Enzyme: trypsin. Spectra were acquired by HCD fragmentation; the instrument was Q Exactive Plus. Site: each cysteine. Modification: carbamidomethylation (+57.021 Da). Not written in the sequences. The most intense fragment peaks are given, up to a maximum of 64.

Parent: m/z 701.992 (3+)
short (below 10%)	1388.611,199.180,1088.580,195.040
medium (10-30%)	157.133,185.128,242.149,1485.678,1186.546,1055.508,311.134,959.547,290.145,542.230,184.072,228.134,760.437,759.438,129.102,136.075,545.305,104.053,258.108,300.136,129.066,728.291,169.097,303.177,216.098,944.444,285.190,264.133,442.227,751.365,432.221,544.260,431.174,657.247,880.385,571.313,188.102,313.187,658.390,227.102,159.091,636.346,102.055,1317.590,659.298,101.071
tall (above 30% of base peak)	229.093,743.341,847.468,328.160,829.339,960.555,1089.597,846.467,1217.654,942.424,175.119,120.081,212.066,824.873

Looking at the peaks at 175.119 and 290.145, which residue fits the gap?
The peaks are 115.026 apart, matching aspartate (D) with residue mass 115.027.

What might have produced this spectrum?
NNVQYPAMMLLTADHDDR
Probability: 0.99

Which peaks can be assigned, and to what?
101.071 Imm-Q
104.053 Imm-M
136.075 Imm-Y
169.097 internal PA
175.119 y1
212.066 b2-NH3
228.134 internal VQ
229.093 b2
290.145 y2
300.136 internal PAM
311.134 b3-NH3
328.160 b3
431.174 internal PAMM
542.230 y4
544.260 internal PAMML
659.298 y11^2+
728.291 y6
743.341 y13^2+
824.873 y14^2+
829.339 y7
880.385 y15-NH3^2+
942.424 y8
1055.508 y9
1186.546 y10
1317.590 y11
1485.678 y13
Likely interfering peptide: LAGAELSTLLEQR, charge 2, m/z 700.89; its peaks: b2 185.128, b3 242.149, y2 303.177, b4 313.187, y3 432.221, b5 442.227, y4 545.305, y5 658.390, y6 759.438, y7 846.467, y8 959.547